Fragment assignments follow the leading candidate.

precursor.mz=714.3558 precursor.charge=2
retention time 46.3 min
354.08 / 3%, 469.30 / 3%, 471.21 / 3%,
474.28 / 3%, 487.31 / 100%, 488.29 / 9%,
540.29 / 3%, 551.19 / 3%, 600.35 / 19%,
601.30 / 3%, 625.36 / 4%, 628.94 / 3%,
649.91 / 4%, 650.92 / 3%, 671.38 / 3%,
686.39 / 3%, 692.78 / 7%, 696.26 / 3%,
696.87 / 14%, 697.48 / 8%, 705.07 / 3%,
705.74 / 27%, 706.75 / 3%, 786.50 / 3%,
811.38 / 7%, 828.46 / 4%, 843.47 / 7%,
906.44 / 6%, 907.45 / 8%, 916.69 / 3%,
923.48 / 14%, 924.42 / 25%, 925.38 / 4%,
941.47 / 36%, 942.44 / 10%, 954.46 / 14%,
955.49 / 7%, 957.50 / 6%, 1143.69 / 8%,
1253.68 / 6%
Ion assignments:
487.31 y4+
600.35 y5+
786.50 y6+
843.47 y7+
957.50 y8+
1143.69 y10+
628.94 y11++
471.21 b5+
828.46 b8+
941.47 b9+
1253.68 b12+
469.30 y4-H2O+
625.36 b7-NH3+
811.38 b8-NH3+
923.48 b9-H2O+
924.42 b9-NH3+
488.29 y4+ isotope
601.30 y5+ isotope
925.38 b9-NH3+ isotope
942.44 b9+ isotope
Peptide: NGLGENGWIPTNR (firm)
Precursor error: +1.2 ppm
Backbone bonds with an ion: 8 of 12
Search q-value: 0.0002
From protein: Pyridine nucleotide-disulfide oxidoreductase (BAE27_14020, A0A1E7YZ70)
Position in protein: 258-270
Observed mass: 1426.697 Da

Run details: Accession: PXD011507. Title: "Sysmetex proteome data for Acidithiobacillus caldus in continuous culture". Material from Acidithiobacillus caldus was analysed. Enzymatic digestion was performed using trypsin. Spectra were recorded on LTQ Orbitrap Elite using CID fragmentation. Fragment m/z values are accurate only to about 0.5.